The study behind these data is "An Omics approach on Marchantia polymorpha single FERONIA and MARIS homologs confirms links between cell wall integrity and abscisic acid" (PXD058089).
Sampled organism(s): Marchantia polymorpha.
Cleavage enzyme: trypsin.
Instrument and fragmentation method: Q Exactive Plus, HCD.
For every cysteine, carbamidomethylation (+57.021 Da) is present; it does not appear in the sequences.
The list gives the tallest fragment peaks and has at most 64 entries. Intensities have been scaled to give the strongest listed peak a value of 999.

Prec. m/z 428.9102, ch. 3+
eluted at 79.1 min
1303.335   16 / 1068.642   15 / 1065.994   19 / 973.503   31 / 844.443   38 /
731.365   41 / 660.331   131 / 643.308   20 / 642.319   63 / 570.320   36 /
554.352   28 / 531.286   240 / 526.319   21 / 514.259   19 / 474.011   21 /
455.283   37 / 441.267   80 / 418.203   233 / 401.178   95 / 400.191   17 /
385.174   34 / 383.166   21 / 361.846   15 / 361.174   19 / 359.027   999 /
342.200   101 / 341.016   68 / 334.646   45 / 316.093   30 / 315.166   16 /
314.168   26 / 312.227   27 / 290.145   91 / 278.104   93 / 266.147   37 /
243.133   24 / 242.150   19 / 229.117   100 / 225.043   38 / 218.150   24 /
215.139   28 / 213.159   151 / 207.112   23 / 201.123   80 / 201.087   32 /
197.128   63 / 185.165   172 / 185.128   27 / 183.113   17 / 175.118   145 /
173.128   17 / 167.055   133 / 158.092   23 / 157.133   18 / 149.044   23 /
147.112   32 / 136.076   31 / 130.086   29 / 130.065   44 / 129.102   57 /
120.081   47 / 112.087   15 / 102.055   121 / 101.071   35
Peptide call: VLVELAELQDR
Confidence: near certain
Mods: none | Monoisotopic mass: 1283.7085 Da | Explained intensity: 45% | Backbone bonds with an ion: 9 of 10 | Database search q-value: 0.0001 | Precursor neutral mass: 1283.709 Da | Residues whose order the peaks leave open: V1-L2
Fragment matches: {"imm(Q)": 101.071, "imm(E)": 102.055, "imm(R-NH3)": 112.087, "y1-NH3": 158.092, "y1": 175.118, "a2": 185.165, "b2": 213.159, "y4^2": 266.147, "y2": 290.145, "b3": 312.227, "internal ELA": 314.168, "internal LVE": 342.200, "y3-H2O": 400.191, "y3-NH3": 401.178, "y3": 418.203, "b4": 441.267, "internal LVEL": 455.283, "y4-NH3": 514.259, "y4": 531.286, "b5": 554.352, "y5-H2O": 642.319, "y5-NH3": 643.308, "y5": 660.331, "y6": 731.365, "y7": 844.443}